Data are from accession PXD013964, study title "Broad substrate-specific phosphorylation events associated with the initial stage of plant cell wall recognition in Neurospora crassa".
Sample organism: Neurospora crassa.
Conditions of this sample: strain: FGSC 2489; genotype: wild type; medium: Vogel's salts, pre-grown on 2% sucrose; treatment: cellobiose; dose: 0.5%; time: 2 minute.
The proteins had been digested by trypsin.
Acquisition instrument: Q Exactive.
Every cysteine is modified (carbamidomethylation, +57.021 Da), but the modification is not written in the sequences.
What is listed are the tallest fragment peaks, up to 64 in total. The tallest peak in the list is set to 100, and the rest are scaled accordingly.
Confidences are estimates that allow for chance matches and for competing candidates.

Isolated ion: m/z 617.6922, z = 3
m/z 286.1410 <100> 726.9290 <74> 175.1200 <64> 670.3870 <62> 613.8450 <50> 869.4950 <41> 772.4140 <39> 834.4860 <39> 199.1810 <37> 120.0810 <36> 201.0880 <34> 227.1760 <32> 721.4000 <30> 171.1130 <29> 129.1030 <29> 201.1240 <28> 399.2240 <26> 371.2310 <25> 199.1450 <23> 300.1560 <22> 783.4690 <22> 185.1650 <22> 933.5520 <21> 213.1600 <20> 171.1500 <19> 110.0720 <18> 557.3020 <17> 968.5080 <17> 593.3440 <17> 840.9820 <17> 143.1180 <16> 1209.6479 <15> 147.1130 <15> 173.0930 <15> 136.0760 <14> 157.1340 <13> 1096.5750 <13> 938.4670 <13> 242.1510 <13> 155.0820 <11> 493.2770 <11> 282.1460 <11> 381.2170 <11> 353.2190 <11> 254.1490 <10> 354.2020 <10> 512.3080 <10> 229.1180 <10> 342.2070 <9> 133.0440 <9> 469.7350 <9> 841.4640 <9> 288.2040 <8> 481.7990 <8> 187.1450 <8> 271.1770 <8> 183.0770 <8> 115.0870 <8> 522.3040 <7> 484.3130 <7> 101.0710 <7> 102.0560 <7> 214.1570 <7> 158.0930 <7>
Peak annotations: 175.1200 y1, 288.2040 y2, 772.4140 y6, 493.2770 y8 2+, 557.3020 y9 2+, 613.8450 y10 2+, 670.3870 y11 2+, 726.9290 y12 2+, 783.4690 y13 2+, 840.9820 y14 2+, 869.4950 y15 2+, 171.1130 b2, 286.1410 b3, 399.2240 b4, 512.3080 b5, 158.0930 y1-NH3, 271.1770 y2-NH3, 968.5080 y8-NH3, 1096.5750 y9-NH3, 1209.6479 y10-NH3, 381.2170 b4-H2O, 143.1180 a2, 371.2310 a4, 484.3130 a5, 185.1650 internal VI-CO, 199.1810 internal IL-CO, 201.1240 internal DI-CO, 213.1600 internal VI, 214.1570 internal LQ-CO, 227.1760 internal IL, 229.1180 internal DI, 242.1510 internal LQ, 101.0710 imm. Q, 133.0440 imm. C(cam)
Suggested sequence: LGDILILQGRPCQVIR (confidence 99%)
Formula: C81H143N25O22S; Theoretical neutral mass: 1850.0560 Da; Precursor mass error: -0.7 ppm; Explained intensity: 64%; Protein match: Woronin body major protein (hex-1, P87252); Location: 42-57; Observed mass: 1850.055 Da